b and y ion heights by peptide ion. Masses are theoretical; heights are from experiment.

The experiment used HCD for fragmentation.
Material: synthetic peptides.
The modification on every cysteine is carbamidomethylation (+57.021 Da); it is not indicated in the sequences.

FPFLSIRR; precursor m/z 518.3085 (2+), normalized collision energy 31
175.119 30 y(1)
245.128 21 b(2)
322.714 3 y(5)^2
331.220 2 y(2)
392.197 8 b(3)
396.248 13 y(6)^2
444.304 3 y(3)
444.774 100 y(7)^2
505.281 3 b(4)
531.336 13 y(4)
592.313 2 b(5)
644.420 11 y(5)
791.489 16 y(6)
861.498 15 b(7)
888.541 4 y(7)

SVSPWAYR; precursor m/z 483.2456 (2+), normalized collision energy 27
175.119 3 y(1)
187.108 50 b(2)
274.140 17 b(3)
298.153 7 y(4)^2
338.182 5 y(2)
346.679 84 y(5)^2
390.195 54 y(6)^2
409.219 16 y(3)
595.299 28 y(4)
692.352 65 y(5)
779.383 100 y(6)

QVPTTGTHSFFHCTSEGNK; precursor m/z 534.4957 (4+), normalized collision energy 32
131.081 3 y(2)^2
147.113 23 y(1)
228.134 28 b(2)
318.177 15 y(3)
447.220 6 y(4)
466.698 12 y(8)^2
534.252 100 y(5)
570.583 13 y(15)^3
604.265 19 y(16)^3
635.299 22 y(6)
636.616 57 y(17)^3
657.283 14 y(11)^2
725.812 14 y(12)^2
795.330 29 y(7)
804.847 18 y(14)^2
855.370 33 y(15)^2
905.894 34 y(16)^2
932.389 14 y(8)
1313.558 6 y(11)

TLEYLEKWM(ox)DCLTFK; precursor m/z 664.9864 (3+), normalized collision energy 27
147.113 3 y(1)
215.139 29 b(2)
294.181 4 y(2)
344.182 9 b(3)
395.229 2 y(3)
507.245 2 b(4)
620.329 1 b(5)
622.794 6 y(9)^2
668.344 8 y(5)
687.315 12 y(10)^2
743.857 22 y(11)^2
783.371 4 y(6)
825.389 41 y(12)^2
889.910 100 y(13)^2
930.406 3 y(7)
946.452 4 y(14)^2
1116.485 7 y(8)
1244.580 1 y(9)

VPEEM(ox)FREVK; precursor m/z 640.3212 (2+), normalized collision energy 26
147.113 8 y(1)
197.128 5 b(2)
246.181 11 y(2)
326.171 3 b(3)
455.214 2 b(4)
477.739 2 y(7)^2
517.734 5 b(8)^2
542.261 5 y(8)^2
567.268 9 b(9)^2
590.787 100 y(9)^2
602.249 1 b(5)
678.393 2 y(5)
825.429 4 y(6)
954.471 5 y(7)
1034.461 12 b(8)
1083.514 9 y(8)
1133.530 8 b(9)
1180.567 4 y(9)

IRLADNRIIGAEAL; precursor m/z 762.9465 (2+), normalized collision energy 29
132.102 3 y(1)
203.139 4 y(2)
270.192 8 b(2)
332.182 2 y(3)
383.277 2 b(3)
420.246 6 b(7)^2
454.314 1 b(4)
476.788 3 b(8)^2
533.330 6 b(9)^2
561.841 3 b(10)^2
569.341 100 b(5)
573.324 3 y(6)
597.359 4 b(11)^2
661.881 34 b(12)^2
697.399 12 b(13)^2
706.404 59 y(13)^2
839.485 2 b(7)
842.509 2 y(8)
956.552 71 y(9)
1071.579 3 y(10)
1142.616 5 y(11)
1255.700 12 y(12)

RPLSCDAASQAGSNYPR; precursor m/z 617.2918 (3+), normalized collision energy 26
175.119 3 y(1)
254.161 3 b(2)
272.172 16 y(2)
347.169 3 y(6)^2
365.171 16 b(6)^2
367.245 3 b(3)
382.688 5 y(7)^2
400.690 31 b(7)^2
435.235 6 y(3)
436.208 52 b(8)^2
446.717 3 y(8)^2
479.724 26 b(9)^2
490.233 9 y(9)^2
543.753 15 b(10)^2
549.278 7 y(4)
579.272 19 b(11)^2
607.783 4 b(12)^2
614.308 3 b(5)
636.310 13 y(5)
693.331 100 y(6)
729.335 16 b(6)
764.369 72 y(7)
789.852 4 b(15)^2
800.372 34 b(7)
871.409 52 b(8)
892.427 16 y(8)
958.441 16 b(9)
979.459 13 y(9)
1050.496 3 y(10)
1086.500 5 b(10)
1121.533 3 y(11)